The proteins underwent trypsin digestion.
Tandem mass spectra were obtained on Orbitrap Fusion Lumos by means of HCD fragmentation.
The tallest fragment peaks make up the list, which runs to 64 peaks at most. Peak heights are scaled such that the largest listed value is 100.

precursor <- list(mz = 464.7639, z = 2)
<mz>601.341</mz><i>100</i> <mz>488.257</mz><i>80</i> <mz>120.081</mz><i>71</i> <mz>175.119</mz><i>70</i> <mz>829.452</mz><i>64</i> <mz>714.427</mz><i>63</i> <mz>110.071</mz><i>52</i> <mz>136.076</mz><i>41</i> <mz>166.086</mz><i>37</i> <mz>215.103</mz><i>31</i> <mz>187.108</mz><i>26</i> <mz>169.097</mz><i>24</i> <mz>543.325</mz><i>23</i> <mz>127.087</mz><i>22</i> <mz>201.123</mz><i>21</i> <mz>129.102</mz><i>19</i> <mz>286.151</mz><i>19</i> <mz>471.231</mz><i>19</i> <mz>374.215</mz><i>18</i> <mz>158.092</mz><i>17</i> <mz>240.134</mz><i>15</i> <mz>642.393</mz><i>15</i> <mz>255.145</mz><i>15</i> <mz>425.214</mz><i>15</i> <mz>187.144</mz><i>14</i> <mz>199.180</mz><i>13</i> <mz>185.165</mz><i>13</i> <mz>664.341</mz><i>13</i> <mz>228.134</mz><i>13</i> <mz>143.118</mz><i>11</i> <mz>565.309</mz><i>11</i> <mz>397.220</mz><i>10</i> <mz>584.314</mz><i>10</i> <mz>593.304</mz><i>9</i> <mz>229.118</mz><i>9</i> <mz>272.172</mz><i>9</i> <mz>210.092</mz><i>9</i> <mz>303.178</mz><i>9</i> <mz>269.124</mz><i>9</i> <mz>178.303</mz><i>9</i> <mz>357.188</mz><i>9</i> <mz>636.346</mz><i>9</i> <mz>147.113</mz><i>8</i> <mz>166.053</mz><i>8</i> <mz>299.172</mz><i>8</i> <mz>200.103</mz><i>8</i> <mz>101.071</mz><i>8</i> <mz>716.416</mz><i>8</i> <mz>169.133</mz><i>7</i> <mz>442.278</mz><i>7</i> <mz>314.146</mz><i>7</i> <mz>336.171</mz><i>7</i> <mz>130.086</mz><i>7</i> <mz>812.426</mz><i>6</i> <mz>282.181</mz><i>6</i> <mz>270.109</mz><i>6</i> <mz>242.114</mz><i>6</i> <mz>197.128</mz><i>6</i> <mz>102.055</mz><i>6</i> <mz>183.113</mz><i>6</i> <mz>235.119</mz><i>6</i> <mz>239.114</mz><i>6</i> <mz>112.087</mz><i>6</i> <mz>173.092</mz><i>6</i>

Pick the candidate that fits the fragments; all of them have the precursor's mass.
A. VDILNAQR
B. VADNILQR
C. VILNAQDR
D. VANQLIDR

VDILNAQR, labeled A.

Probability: 0.99
Fragment annotation: 101.071 = immonium Q, 112.087 = immonium R-17, 158.092 = y1-17, 175.119 = y1, 187.108 = a2, 200.103 = internal AQ, 201.123 = internal DI-28, 215.103 = b2, 228.134 = internal LN, 229.118 = internal DI, 286.151 = y2-17, 299.172 = internal LNA, 303.178 = y2, 314.146 = internal NAQ, 357.188 = y3-17, 374.215 = y3, 471.231 = y4-17, 488.257 = y4, 584.314 = y5-17, 601.341 = y5, 714.427 = y6, 812.426 = y7-17, 829.452 = y7